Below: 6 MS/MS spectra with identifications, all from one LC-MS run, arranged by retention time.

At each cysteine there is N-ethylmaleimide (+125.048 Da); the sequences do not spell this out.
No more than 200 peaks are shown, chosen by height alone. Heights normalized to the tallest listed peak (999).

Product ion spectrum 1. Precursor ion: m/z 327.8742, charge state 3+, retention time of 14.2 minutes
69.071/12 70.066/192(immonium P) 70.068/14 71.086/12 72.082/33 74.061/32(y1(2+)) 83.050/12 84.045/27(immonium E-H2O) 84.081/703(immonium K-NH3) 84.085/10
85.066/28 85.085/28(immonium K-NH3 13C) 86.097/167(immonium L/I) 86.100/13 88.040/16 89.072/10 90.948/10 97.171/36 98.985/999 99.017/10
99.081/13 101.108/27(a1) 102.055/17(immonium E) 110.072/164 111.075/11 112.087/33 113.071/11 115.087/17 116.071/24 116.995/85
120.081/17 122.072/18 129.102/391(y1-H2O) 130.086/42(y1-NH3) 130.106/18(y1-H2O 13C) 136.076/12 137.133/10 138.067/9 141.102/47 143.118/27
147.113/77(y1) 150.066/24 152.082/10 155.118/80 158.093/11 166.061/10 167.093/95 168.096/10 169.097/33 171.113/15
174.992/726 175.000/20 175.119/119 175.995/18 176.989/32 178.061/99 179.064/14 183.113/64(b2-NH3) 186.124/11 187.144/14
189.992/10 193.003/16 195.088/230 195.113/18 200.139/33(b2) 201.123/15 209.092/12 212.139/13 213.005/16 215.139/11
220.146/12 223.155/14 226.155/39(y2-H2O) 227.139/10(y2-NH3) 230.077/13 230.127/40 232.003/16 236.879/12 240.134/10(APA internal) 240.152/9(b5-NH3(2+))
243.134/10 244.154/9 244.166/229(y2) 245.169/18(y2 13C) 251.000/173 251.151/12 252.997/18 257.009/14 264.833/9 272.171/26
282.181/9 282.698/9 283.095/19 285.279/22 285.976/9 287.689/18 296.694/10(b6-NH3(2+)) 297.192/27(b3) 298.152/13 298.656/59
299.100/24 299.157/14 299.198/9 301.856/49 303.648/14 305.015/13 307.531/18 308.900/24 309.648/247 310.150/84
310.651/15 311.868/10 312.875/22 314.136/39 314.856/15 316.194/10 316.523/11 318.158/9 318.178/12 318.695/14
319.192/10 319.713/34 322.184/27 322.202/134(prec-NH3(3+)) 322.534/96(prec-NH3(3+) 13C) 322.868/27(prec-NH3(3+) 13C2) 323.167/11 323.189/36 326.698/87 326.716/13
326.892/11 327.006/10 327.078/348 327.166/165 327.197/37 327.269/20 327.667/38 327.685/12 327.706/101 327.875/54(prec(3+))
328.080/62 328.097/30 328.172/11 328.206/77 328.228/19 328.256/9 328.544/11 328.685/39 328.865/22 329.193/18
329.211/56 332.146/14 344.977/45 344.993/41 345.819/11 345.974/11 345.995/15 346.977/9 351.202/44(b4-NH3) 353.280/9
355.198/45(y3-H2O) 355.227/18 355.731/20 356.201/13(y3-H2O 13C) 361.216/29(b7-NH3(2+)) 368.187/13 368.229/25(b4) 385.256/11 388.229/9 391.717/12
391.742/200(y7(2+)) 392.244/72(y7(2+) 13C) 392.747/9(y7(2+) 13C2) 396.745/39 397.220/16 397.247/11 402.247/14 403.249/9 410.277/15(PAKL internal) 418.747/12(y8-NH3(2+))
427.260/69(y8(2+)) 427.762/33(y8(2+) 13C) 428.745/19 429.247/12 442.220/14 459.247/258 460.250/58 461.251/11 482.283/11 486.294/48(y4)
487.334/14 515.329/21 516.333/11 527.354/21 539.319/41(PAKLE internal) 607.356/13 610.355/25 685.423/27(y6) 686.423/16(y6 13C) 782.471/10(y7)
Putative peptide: KAPAKLEPK (prob. 99%)
Share of listed intensity explained: 32% | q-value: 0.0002

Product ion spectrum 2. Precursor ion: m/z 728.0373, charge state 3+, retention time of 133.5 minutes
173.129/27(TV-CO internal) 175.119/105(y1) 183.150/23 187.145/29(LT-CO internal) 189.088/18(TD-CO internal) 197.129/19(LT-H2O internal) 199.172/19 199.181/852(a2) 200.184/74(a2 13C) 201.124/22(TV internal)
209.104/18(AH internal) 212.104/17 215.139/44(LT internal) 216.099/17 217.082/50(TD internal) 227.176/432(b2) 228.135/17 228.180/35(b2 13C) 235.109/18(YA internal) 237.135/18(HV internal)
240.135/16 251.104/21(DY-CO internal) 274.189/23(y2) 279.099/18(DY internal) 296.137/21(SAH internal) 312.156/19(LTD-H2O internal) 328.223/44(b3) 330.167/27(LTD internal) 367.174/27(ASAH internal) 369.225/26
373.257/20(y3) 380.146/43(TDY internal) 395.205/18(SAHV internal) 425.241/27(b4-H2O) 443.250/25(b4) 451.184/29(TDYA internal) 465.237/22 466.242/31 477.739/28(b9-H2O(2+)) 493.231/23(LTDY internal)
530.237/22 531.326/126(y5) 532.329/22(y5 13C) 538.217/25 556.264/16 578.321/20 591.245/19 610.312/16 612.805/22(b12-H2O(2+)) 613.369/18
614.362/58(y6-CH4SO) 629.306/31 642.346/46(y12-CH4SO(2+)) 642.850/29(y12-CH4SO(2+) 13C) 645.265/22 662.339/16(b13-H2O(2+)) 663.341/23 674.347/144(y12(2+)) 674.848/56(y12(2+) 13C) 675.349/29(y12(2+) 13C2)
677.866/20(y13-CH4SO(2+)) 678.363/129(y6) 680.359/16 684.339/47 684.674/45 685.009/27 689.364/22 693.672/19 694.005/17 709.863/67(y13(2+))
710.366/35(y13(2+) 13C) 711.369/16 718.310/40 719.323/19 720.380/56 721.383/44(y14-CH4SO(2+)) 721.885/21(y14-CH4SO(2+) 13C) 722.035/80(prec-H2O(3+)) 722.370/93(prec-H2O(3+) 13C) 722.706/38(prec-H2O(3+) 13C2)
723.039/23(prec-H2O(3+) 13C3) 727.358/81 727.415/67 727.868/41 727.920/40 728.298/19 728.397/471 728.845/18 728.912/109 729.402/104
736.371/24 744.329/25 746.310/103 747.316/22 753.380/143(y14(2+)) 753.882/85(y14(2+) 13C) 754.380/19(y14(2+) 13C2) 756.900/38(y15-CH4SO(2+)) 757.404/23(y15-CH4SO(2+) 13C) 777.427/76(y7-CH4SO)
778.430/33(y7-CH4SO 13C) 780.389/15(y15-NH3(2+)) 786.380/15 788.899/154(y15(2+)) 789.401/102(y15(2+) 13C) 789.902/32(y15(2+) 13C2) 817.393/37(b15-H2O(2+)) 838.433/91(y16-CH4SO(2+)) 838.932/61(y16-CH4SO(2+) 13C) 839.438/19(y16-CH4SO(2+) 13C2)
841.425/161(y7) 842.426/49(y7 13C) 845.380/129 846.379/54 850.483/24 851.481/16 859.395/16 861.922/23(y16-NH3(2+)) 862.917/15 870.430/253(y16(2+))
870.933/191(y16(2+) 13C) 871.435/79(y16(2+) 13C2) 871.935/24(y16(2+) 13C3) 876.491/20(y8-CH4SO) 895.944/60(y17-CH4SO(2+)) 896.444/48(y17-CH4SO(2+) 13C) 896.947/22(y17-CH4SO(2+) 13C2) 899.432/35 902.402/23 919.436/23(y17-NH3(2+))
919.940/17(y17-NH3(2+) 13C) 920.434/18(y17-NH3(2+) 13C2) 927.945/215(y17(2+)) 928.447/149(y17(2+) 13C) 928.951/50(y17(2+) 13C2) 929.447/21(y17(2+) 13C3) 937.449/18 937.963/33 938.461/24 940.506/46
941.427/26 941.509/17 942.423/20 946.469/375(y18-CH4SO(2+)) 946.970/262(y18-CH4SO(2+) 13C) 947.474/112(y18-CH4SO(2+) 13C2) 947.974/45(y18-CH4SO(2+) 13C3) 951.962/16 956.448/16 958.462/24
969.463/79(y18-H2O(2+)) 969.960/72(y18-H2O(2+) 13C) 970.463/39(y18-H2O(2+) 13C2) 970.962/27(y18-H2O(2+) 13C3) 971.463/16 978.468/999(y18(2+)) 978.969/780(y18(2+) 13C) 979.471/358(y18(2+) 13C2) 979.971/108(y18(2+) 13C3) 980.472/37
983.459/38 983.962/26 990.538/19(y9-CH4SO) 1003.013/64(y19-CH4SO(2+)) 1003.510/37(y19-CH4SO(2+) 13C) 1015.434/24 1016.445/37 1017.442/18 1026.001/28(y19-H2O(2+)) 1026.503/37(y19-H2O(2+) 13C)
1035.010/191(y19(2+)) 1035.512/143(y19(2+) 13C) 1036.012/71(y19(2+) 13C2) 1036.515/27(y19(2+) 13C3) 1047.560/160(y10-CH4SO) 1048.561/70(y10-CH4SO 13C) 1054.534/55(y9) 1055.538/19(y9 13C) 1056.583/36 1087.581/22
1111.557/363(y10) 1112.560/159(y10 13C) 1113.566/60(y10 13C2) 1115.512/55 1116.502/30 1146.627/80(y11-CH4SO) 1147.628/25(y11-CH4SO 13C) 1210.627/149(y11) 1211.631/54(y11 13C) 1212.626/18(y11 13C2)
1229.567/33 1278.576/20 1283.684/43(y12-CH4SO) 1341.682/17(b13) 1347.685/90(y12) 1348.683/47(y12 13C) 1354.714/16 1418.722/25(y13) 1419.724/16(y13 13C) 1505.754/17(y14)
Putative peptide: ILTDYASAHVGNVYM[Oxidation]GTVVR (prob. 99%)
Share of listed intensity explained: 80% | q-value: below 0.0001 | From protein: rRNA biogenesis protein RRP5 (Rrp5, Q9VC94) | Species: Drosophila melanogaster

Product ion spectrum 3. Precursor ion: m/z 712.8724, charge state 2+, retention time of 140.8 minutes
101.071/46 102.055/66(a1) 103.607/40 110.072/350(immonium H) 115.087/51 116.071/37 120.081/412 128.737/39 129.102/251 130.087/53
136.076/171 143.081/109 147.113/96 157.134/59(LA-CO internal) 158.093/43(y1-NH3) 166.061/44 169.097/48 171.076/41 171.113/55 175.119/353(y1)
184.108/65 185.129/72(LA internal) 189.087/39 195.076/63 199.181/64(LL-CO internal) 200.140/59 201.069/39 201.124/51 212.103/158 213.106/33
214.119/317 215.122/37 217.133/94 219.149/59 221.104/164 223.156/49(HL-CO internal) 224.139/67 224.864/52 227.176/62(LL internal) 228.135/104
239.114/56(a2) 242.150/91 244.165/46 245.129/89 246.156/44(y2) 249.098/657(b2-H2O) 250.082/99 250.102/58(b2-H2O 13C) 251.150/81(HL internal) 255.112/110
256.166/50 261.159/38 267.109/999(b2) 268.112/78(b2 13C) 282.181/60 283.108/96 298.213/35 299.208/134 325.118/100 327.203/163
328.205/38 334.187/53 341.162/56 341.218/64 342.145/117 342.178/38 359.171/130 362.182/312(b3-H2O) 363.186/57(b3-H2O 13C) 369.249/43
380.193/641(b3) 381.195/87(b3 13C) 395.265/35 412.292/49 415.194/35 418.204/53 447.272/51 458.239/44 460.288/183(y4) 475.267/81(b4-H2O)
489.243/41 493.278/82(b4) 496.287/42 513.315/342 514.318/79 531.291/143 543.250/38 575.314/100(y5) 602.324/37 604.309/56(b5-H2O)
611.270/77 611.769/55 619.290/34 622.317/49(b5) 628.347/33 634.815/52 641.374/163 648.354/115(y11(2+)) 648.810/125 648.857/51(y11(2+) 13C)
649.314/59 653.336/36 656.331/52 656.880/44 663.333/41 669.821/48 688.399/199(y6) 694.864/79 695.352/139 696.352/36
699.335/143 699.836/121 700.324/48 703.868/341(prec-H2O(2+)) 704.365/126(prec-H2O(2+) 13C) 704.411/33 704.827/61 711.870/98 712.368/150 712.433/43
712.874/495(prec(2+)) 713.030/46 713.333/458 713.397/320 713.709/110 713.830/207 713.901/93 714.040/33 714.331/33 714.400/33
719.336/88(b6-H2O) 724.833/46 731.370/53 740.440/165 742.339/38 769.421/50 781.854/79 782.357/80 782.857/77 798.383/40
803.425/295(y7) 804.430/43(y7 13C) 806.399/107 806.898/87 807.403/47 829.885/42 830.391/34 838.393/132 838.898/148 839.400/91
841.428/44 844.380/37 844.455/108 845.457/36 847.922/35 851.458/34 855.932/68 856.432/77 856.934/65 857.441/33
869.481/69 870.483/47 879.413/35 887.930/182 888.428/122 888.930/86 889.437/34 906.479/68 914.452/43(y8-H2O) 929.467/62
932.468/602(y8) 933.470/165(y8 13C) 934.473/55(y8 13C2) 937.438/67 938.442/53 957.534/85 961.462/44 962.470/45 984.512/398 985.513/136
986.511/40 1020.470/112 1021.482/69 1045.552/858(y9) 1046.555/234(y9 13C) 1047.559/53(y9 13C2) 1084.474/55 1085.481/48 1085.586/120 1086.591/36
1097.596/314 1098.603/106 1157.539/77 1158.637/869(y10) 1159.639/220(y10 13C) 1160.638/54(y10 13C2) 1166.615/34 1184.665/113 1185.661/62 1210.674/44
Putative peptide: EHLLEDIDTLAR (prob. 99%)
Share of listed intensity explained: 42% | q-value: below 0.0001 | From protein: Zizimin, isoform K (Ziz, M9PCG3) | Species: Drosophila melanogaster
Further peaks fit a co-eluting peptide: NPFVLNNLHM[Oxidation]QYDIQDR (3+), giving 212.103 [b2], 359.171 [b3], 418.204 [y3], 458.239 [b4], 531.291 [y4], 937.438 [y7], 1084.474 [y8]

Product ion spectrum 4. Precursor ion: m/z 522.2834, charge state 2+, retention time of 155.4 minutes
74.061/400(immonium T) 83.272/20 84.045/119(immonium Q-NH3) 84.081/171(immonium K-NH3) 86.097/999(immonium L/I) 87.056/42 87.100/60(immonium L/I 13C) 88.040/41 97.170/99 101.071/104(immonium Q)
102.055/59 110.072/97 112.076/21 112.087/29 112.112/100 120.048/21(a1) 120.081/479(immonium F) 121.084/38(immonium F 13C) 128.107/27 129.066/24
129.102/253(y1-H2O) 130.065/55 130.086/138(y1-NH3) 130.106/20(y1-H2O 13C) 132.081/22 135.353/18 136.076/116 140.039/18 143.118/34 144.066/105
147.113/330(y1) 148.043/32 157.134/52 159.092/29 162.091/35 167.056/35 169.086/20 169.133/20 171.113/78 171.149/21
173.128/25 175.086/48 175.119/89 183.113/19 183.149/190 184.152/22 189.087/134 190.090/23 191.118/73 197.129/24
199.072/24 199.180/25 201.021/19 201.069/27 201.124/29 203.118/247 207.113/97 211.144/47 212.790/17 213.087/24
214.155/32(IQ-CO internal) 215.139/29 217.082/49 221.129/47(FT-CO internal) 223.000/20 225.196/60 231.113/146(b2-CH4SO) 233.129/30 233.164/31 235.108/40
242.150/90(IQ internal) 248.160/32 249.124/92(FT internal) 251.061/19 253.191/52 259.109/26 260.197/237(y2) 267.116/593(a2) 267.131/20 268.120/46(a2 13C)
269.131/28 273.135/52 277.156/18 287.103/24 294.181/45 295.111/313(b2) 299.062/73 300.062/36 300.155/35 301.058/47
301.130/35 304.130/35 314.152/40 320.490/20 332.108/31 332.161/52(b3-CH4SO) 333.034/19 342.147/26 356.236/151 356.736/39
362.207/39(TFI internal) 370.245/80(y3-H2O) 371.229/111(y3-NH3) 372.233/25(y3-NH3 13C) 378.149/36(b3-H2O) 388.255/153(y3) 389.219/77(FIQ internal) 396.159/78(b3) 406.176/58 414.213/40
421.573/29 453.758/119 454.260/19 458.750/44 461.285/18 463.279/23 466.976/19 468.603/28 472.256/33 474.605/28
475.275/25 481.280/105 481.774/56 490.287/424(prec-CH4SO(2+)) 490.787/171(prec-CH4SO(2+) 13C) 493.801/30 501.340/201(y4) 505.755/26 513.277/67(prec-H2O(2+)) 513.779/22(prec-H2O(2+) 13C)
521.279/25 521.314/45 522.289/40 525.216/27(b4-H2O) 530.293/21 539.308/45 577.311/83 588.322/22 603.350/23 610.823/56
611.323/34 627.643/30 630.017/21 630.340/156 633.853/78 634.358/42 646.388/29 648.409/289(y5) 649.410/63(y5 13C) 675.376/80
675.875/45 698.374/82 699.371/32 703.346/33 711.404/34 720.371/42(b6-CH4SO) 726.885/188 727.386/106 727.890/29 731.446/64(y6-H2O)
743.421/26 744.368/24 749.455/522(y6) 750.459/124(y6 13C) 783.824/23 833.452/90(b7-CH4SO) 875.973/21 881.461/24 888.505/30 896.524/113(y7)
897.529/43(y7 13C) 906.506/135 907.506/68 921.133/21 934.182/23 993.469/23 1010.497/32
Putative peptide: M[Oxidation]FTFIQLK (prob. 99%)
Share of listed intensity explained: 55% | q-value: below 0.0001

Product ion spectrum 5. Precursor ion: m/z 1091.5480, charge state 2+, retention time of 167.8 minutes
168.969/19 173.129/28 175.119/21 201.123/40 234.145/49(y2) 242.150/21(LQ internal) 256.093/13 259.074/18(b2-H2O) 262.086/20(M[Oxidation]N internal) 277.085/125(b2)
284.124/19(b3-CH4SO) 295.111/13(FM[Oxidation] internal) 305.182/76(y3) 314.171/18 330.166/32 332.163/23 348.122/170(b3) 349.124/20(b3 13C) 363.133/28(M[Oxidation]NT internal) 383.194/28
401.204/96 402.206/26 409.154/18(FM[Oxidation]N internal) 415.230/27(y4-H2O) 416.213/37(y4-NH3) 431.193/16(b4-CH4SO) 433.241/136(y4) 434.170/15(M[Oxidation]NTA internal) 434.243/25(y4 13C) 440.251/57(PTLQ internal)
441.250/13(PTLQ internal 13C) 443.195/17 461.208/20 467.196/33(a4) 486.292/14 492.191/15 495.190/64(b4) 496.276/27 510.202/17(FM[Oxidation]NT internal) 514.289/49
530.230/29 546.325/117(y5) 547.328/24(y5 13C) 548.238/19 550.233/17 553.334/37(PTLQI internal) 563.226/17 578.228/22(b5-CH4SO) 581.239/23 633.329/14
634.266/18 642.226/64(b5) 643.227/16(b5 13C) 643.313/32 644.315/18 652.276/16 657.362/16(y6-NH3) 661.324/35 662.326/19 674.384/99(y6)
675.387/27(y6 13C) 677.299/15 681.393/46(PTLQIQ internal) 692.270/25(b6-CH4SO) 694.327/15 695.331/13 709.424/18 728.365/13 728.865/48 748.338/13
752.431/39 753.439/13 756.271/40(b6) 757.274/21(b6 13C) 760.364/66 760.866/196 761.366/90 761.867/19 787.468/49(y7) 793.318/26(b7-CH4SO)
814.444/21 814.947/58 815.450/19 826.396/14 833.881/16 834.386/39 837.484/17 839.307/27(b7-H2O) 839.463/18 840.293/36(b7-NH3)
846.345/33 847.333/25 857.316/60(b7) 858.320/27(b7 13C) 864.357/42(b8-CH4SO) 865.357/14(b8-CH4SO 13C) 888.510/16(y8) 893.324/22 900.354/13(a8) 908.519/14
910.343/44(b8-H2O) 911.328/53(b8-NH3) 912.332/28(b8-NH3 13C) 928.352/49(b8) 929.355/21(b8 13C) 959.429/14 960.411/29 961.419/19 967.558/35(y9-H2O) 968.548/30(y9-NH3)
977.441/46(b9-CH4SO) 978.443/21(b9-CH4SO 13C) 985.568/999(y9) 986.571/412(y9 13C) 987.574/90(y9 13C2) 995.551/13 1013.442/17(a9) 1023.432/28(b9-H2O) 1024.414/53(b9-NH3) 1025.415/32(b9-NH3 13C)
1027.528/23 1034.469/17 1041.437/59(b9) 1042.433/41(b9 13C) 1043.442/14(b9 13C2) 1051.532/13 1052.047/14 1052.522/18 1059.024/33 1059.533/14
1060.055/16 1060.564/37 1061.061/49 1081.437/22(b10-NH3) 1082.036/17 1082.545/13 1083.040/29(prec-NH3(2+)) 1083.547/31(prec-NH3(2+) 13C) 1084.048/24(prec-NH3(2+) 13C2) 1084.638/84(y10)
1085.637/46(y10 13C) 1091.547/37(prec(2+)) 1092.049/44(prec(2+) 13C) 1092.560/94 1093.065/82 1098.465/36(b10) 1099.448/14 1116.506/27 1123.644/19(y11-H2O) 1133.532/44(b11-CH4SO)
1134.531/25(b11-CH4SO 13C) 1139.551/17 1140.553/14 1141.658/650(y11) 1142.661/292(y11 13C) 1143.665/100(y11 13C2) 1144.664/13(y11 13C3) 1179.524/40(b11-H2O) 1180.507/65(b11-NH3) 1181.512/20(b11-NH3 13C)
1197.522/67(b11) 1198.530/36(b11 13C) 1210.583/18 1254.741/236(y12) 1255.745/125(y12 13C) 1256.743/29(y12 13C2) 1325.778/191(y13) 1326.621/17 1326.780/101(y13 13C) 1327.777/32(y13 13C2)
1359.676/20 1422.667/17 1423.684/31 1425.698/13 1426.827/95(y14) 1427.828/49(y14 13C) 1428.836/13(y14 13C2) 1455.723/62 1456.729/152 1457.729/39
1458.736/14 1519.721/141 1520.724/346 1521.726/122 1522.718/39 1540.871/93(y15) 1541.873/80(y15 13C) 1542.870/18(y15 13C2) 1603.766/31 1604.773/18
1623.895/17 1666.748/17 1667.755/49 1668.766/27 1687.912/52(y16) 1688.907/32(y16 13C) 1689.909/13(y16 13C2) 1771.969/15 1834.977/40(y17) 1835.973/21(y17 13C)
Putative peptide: M[Oxidation]EAFM[Oxidation]NTAIGVPTLQIQASK (prob. 99%)
Share of listed intensity explained: 67% | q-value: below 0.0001 | From protein: Not1, isoform H (Not1, A0A0B4LEZ3) | Species: Drosophila melanogaster

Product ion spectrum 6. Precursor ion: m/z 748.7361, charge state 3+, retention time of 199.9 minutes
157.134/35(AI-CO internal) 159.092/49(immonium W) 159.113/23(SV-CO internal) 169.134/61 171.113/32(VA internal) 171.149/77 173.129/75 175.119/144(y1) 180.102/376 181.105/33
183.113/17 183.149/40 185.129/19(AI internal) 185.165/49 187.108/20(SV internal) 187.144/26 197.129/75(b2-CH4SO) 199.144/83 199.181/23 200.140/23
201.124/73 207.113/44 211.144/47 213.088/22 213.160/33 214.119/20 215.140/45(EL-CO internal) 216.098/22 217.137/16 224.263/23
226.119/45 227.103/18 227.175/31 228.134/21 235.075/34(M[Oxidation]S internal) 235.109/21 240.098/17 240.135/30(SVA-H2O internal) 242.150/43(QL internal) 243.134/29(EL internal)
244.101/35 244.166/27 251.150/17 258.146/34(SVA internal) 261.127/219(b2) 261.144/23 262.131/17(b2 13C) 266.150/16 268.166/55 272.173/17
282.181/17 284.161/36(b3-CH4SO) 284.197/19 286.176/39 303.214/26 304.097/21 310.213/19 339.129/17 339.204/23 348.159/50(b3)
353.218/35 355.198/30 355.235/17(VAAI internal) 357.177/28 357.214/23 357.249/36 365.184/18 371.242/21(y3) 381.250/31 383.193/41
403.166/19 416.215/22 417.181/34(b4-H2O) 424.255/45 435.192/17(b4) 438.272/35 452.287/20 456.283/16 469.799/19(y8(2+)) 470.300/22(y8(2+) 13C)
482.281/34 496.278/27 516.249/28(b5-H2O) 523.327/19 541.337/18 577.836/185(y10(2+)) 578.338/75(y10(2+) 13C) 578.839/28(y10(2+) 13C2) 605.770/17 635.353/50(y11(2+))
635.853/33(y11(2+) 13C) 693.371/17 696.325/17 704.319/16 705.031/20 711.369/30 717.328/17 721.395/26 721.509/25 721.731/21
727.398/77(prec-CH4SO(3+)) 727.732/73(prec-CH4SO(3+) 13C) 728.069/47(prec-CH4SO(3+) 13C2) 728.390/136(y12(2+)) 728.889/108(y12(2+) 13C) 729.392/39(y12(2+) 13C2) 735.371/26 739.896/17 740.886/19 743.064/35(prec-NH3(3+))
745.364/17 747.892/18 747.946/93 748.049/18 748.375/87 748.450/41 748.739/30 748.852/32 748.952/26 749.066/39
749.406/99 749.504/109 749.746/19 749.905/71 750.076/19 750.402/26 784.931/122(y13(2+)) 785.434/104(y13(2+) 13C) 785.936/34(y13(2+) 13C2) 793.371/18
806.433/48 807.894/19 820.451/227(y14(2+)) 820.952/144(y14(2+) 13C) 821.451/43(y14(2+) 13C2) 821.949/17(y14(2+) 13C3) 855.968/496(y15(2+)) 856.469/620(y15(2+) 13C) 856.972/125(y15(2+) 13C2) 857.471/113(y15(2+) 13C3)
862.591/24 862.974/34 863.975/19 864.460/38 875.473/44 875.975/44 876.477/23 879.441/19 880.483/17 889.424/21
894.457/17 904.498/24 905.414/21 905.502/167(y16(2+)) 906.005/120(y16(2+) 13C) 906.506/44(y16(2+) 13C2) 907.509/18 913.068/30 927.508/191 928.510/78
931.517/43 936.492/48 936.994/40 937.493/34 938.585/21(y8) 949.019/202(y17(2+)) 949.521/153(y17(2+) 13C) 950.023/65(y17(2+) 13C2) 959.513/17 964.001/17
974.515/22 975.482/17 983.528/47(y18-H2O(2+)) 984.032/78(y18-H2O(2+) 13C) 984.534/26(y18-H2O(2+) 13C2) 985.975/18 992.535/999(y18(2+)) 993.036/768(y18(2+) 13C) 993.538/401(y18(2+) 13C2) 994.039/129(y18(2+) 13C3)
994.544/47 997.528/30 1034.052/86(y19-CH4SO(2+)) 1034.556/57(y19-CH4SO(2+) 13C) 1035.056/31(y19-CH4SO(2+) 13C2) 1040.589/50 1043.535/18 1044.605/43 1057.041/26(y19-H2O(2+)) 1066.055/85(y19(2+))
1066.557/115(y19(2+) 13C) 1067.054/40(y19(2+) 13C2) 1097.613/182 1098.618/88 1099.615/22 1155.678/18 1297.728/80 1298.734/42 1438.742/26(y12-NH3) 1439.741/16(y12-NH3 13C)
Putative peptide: IM[Oxidation]SSVAAIWDSELGQLRPVR (prob. 90%)
Share of listed intensity explained: 61% | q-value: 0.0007

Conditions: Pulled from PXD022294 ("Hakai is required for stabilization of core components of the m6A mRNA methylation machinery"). The sample was prepared from Drosophila melanogaster. Protein digestion was performed with trypsin. The peptide ions were fragmented by HCD; the mass spectrometer was Q Exactive Plus.